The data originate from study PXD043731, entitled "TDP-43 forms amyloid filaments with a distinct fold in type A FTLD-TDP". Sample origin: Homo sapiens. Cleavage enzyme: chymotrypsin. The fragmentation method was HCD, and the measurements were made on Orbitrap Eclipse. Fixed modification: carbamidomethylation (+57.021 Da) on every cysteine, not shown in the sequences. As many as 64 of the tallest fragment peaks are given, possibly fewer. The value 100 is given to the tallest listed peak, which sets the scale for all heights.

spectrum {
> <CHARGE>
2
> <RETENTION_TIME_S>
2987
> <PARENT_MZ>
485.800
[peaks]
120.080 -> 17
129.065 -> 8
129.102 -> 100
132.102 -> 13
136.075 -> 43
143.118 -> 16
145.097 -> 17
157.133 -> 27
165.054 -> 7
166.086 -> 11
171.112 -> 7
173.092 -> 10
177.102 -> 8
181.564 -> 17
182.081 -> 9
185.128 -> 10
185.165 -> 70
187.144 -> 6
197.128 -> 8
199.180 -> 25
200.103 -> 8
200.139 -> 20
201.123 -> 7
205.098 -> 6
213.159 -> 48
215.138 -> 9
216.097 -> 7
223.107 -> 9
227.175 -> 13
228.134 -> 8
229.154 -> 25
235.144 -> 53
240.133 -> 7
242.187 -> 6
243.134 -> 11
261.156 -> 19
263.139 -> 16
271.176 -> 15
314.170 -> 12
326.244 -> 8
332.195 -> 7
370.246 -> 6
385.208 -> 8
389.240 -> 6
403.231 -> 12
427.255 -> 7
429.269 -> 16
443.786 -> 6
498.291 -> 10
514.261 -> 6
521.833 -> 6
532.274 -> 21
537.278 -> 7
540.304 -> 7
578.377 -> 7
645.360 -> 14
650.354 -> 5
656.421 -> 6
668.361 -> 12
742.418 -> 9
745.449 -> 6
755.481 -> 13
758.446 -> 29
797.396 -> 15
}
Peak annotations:
mz,ion
185.17,a2
213.16,b2
758.45,y7
532.27,y5
261.16,y2
271.18,internal AAK
645.36,y6
314.17,internal IEA
403.23,y4
326.24,b3
385.21,internal IEAA
332.20,y3
427.26,internal LIEA
514.26,y5-H2O
Best hit: LVLIEAAKN
Conf.: near certain, 99%
Modifications: none
Molecular formula: C44H79N11O13
Cleavages seen: 6 of 8
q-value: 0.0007
Neutral mass: 969.585 Da
Specificity: one end was not made by the enzyme
Stretches of unproven order: L1-V2, K8-N9